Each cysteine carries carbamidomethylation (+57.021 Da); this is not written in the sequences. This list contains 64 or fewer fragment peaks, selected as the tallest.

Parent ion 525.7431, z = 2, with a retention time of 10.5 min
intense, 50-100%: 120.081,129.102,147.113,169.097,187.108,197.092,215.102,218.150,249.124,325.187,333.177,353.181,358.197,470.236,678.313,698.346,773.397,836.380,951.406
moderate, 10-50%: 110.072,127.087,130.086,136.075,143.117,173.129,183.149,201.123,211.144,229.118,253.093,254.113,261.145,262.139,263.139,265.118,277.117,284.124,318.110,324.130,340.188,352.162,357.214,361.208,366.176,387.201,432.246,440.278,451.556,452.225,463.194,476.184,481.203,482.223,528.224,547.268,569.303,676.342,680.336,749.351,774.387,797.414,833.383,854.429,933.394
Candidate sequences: {"VDSAMDAVDK": "confident, 99%"}
Mods: none
Elemental formula: C42H71N11O18S
Monoisotopic mass: 1049.4699 Da
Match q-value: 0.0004
Annotation: 836.380 [y8] | 197.092 [b2-H2O] | 951.406 [y9] | 129.102 [y1-H2O] | 215.102 [b2] | 187.108 [a2] | 147.113 [y1] | 678.313 [y6] | 262.139 [y2] | 547.268 [y5] | 432.246 [y4] | 130.086 [y1-NH3] | 749.351 [y7] | 361.208 [y3] | 366.176 [y7-H2O²⁺] | 318.110 [internal-AMD] | 933.394 [y9-H2O] | 284.124 [b3-H2O]

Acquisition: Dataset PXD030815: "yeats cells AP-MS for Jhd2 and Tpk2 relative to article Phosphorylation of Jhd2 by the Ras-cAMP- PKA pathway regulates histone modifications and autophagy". Sample source (organism): Saccharomyces cerevisiae. Sample conditions: material: affinity-purified protein complexes from cell lysate; medium: YPD rich medium; time: grown to OD600 1.0; extract: anti-FLAG or IgG bead affinity purification, on-bead trypsin digest. Enzyme used for proteolysis: trypsin. Instrument = Q Exactive HF; fragmentation = HCD.